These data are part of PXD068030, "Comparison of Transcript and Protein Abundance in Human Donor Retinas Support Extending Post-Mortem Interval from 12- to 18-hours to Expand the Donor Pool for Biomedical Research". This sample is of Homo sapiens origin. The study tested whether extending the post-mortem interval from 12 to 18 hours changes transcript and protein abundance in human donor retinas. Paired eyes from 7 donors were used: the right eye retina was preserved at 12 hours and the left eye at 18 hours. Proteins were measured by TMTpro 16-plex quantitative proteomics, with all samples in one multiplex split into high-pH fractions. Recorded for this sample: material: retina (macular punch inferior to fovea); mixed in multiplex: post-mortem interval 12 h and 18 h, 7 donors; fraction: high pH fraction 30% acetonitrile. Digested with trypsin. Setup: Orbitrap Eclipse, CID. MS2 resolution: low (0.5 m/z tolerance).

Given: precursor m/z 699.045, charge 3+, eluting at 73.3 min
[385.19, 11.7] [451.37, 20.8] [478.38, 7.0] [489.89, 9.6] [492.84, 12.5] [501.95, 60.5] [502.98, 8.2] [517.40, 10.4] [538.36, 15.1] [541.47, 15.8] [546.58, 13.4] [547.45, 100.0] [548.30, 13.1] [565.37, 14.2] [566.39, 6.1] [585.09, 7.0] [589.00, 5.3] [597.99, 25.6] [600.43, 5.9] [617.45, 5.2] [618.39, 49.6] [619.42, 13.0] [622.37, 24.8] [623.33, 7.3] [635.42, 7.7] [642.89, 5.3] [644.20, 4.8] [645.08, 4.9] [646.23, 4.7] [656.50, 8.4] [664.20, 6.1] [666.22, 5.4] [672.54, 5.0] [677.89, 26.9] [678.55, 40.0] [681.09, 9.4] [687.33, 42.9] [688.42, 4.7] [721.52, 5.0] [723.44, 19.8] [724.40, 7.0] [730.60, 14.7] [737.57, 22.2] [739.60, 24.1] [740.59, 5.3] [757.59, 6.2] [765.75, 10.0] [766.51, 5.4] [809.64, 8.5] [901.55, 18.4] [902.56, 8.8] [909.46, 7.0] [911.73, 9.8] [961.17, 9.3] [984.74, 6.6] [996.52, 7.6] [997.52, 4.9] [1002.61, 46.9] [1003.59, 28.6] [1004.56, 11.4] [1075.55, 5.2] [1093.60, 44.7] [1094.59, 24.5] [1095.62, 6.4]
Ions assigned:
- y4, 478.38
- y9-H2O++, 489.89
- b7++, 501.95
- b2, 517.40
- y10-H2O++, 538.36
- b8-H2O++, 541.47
- y10++, 547.45
- y5, 565.37
- y5 iso1, 566.39
- y11++, 597.99
- b3-H2O, 600.43
- b3, 618.39
- b3 iso1, 619.42
- y6, 622.37
- y6 iso1, 623.33
- b10-H2O++, 677.89
- b10++, 687.33
- y7, 723.44
- y7 iso1, 724.40
- b11++, 737.57
- y14++, 739.60
- b13++, 809.64
- b6, 901.55
- b6 iso1, 902.56
- y8, 909.46
- b15++, 911.73
- b16++, 961.17
- y9, 996.52
- y9 iso1, 997.52
- b7, 1002.61
- b7 iso1, 1003.59
- y10-H2O, 1075.55
- y10, 1093.60
- y10 iso1, 1094.59
Candidate peptides:
- [TMTpro]-LVTPGETPSWTGSGFVR | 99%
PTMs: a TMTpro tag on the N-terminus | Formula: C89[13C]7H148N22[15N]2O28 | Monoisotopic mass: 2094.1070 Da | Matched intensity: 73% | Bond coverage: 12 of 16 | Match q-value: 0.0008 | Organism: Homo sapiens | Precursor neutral mass: 2094.113 Da | Stretches of unproven order: L1-V2, P4-E6, G14-F15